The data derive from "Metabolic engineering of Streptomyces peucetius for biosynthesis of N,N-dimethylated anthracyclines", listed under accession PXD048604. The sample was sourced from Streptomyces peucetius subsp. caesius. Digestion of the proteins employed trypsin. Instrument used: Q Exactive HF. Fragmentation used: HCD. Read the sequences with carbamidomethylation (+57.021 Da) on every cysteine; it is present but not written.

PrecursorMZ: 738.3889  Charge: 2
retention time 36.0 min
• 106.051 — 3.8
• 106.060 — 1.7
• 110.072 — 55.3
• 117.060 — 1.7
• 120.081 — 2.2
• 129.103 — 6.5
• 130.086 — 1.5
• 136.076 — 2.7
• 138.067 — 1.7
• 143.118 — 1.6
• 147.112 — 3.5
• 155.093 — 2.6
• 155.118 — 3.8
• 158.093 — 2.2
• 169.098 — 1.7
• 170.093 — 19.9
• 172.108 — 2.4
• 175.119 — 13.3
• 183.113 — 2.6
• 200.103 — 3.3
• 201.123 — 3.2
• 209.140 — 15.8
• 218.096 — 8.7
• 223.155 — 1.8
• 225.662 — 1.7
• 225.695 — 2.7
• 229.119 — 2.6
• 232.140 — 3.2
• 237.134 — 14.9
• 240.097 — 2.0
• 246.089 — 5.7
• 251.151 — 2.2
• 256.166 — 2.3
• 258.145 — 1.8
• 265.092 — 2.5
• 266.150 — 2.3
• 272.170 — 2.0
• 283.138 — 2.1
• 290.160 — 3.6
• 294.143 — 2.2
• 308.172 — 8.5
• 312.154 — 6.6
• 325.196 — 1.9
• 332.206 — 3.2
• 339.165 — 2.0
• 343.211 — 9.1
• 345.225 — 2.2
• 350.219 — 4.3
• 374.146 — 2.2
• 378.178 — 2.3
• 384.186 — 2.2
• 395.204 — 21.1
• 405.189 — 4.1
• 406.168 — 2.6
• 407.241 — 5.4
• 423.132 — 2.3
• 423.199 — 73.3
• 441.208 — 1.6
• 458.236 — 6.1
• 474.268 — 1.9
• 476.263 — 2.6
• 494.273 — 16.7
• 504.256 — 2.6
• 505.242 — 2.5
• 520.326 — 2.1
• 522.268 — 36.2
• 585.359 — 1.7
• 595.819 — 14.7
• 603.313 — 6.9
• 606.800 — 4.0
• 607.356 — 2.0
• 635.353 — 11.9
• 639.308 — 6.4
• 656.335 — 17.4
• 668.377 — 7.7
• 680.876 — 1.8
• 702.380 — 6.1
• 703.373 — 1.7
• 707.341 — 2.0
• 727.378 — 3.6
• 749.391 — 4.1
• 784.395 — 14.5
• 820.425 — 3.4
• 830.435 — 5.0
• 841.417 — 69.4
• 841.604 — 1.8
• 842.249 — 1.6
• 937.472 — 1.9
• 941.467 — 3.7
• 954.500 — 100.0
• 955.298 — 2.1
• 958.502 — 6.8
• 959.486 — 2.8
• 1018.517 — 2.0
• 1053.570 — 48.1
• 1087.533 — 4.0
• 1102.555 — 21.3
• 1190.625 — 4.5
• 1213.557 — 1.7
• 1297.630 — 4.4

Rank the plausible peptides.
DGLHVLGGAPTGPER
Match confidence: high, 99%

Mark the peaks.
175.119 is y1 | 458.236 is y4 | 656.335 is y6 | 727.378 is y7 | 784.395 is y8 | 841.417 is y9 | 954.500 is y10 | 1053.570 is y11 | 1190.625 is y12 | 595.819 is y12 2+ | 680.876 is y14 2+ | 423.199 is b4 | 522.268 is b5 | 635.353 is b6 | 749.391 is b8 | 820.425 is b9 | 158.093 is y1-NH3 | 384.186 is y3-NH3 | 441.208 is y4-NH3 | 639.308 is y6-NH3 | 937.472 is y10-NH3 | 405.189 is b4-H2O | 504.256 is b5-H2O | 258.145 is a3 | 395.204 is a4 | 494.273 is a5 | 607.356 is a6 | 169.098 is internal-AP | 209.140 is internal-HV-CO | 223.155 is internal-LH-CO | 237.134 is internal-HV | 251.151 is internal-LH | 283.138 is internal-GGAP | 308.172 is internal-GLH | 350.219 is internal-LHV | 407.241 is internal-GLHV | 110.072 is Imm-H